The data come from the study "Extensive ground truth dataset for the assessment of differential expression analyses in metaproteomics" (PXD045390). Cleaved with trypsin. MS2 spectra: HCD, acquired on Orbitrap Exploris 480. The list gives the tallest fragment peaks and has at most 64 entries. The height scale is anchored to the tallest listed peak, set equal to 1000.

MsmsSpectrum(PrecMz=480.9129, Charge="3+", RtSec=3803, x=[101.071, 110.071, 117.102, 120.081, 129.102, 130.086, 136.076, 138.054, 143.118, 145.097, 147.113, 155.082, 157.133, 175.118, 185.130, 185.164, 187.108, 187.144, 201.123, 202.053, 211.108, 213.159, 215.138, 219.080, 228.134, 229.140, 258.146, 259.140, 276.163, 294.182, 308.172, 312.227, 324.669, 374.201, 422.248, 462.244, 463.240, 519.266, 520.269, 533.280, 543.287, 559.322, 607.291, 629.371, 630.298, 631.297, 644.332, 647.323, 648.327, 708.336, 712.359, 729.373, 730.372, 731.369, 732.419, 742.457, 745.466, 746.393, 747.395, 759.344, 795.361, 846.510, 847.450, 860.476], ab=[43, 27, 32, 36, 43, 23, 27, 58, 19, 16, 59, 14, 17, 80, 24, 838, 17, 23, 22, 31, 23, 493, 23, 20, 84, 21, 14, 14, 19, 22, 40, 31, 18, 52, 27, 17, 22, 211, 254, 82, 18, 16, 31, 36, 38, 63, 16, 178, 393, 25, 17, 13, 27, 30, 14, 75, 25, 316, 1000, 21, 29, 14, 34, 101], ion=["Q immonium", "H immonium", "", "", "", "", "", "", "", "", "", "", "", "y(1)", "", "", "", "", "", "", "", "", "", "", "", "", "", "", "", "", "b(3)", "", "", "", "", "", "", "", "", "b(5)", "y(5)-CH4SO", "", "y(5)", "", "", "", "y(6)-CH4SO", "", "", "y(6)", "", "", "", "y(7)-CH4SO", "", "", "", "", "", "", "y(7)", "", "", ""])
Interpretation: HGIPQLSTGDM(ox)LR
Posterior probability: 0.90
Next best: n/a
Molecular formula: C60H101N19O20S | Theoretical neutral mass: 1439.7191 Da | Bond coverage: 6 of 12 | Observed mass: 1439.717 Da | Order taken from the database: H1-I3, P4-Q5, G9-L12